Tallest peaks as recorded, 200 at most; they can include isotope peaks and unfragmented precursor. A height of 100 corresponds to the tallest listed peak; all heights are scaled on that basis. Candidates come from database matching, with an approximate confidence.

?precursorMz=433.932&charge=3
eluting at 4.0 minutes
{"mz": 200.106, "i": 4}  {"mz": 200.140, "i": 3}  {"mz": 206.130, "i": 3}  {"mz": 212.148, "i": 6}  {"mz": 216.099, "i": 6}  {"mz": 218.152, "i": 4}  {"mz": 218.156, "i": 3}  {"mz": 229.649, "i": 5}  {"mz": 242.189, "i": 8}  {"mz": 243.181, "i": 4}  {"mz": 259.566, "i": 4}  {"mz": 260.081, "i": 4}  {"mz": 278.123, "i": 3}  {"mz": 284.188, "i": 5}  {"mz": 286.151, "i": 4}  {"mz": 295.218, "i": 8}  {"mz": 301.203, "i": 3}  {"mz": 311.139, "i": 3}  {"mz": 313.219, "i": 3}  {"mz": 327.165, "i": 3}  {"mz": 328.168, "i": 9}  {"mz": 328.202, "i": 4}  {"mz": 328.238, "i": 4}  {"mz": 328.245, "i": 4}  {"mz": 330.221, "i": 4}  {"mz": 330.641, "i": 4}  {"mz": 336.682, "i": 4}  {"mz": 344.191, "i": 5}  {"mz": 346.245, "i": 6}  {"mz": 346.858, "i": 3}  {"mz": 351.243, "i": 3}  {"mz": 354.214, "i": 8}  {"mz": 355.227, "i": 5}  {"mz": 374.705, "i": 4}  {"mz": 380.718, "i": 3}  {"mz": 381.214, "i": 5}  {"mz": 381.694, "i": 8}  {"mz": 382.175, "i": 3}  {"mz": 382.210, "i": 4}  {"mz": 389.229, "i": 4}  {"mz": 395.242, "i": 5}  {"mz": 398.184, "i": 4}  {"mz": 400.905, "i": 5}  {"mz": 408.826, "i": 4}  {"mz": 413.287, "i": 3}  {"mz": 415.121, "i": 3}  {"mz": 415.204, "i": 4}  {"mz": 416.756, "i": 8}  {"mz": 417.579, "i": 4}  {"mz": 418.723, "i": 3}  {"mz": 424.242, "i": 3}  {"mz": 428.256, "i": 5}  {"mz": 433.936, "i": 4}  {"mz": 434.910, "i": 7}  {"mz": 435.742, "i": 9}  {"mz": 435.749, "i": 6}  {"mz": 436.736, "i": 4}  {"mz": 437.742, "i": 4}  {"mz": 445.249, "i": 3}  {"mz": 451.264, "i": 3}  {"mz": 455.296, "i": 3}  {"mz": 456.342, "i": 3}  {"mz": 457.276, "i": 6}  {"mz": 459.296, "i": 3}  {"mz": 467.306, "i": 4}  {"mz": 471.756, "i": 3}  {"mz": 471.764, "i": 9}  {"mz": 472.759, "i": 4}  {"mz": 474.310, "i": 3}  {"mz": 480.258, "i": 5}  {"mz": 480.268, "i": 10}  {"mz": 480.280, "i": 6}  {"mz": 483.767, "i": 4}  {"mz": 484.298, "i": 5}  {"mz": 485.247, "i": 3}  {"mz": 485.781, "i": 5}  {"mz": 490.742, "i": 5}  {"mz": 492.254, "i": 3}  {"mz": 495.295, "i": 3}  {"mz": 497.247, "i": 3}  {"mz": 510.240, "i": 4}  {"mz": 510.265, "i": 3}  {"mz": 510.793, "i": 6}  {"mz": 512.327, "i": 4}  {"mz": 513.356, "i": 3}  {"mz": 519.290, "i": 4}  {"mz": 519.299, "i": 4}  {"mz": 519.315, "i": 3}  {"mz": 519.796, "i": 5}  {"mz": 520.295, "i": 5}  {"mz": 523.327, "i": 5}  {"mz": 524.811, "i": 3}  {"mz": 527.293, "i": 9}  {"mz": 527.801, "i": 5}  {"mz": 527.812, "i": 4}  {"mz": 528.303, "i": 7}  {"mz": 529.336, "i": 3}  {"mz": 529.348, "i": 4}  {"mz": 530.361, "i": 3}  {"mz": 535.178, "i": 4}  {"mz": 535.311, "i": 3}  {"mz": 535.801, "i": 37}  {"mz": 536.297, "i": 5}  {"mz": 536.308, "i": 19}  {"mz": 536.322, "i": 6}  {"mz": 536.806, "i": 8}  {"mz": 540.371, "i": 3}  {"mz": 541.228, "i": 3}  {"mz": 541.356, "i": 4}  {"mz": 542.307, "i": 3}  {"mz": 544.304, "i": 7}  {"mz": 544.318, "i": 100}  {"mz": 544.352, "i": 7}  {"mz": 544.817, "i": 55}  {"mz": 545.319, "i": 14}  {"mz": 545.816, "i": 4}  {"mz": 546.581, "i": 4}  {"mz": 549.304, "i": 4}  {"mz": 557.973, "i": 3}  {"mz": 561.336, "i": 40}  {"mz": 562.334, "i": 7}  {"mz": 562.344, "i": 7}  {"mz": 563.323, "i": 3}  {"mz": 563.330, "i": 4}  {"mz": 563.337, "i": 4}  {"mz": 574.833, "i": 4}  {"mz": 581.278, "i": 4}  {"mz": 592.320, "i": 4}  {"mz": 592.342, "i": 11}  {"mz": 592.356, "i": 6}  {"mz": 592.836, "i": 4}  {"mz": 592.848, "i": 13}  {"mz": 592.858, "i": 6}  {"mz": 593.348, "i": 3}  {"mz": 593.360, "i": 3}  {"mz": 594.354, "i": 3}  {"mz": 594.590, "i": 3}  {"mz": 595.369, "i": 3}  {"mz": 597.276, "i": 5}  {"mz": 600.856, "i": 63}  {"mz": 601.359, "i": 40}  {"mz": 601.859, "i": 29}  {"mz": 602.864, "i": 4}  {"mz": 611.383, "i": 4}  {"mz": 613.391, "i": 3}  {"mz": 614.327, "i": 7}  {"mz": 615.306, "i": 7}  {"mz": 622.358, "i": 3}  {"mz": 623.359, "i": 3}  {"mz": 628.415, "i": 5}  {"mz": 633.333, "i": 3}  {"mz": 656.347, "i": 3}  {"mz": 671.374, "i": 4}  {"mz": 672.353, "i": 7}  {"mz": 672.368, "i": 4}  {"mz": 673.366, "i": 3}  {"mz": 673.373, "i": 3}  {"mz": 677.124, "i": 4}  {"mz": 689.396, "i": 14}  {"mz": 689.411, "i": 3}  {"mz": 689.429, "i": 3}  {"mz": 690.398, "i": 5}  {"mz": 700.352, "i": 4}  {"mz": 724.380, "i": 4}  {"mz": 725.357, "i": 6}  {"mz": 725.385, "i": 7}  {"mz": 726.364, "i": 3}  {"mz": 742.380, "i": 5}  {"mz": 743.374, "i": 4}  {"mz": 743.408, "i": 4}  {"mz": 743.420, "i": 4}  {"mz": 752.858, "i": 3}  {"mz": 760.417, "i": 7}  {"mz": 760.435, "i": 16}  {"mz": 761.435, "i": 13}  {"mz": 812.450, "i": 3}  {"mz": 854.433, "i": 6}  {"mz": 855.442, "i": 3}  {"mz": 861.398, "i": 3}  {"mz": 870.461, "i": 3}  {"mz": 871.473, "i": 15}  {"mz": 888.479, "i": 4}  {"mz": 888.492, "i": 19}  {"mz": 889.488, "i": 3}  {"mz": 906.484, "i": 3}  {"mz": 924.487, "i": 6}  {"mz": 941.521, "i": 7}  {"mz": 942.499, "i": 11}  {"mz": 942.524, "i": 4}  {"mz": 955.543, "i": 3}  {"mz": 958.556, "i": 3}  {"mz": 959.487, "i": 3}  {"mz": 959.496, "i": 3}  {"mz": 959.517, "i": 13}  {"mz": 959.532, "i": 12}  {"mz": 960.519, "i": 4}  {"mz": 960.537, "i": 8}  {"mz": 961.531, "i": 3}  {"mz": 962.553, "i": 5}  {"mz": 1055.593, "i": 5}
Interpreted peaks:
218.152 y2
346.245 y3
474.310 y4
561.336 y5
689.396 y6
760.435 y7
380.718 y7 2+
888.492 y8
959.532 y9
480.268 y9 2+
544.318 y10 2+
600.856 y11 2+
400.905 y11 3+
611.383 b6
200.140 y2-H2O
457.276 y4-NH3
544.304 y5-NH3
671.374 y6-H2O
672.368 y6-NH3
336.682 y6-NH3 2+
743.408 y7-NH3
871.473 y8-NH3
435.742 y8-H2O 2+
941.521 y9-H2O
942.499 y9-NH3
471.756 y9-NH3 2+
535.311 y10-H2O 2+
535.801 y10-NH3 2+
592.342 y11-NH3 2+
523.327 b5-NH3
594.354 b6-NH3
428.256 precursor-NH3 3+
200.106 int AQ
216.099 int QS
242.189 int LK
344.191 int SQK
536.308 y10-NH3 2+ isotope
536.806 y10-NH3 2+ 2nd isotope
544.817 y10 2+ isotope
545.319 y10 2+ 2nd isotope
545.816 y10 2+ 3rd isotope
562.334 y5 isotope
562.344 y5 isotope
592.848 y11-NH3 2+ isotope
593.348 y11-NH3 2+ 2nd isotope
601.359 y11 2+ isotope
601.859 y11 2+ 2nd isotope
673.373 y6-NH3 isotope
690.398 y6 isotope
761.435 y7 isotope
889.488 y8 isotope
942.524 y9-H2O isotope
960.537 y9 isotope
Leading candidate: VLKAQAQSQKAK (firm, 99%)
Mods: none | Bond coverage: 10 of 11 | Species: Mus musculus | Precursor neutral mass: 1298.774 Da | Residues the ladder does not order: A11-K12

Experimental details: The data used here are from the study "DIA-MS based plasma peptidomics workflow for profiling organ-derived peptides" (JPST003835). organism=Mus musculus. Sample details: material: liver; extract: endogenous peptide extract. Enzyme: none (no digestion step). MS instrument: timsTOF HT.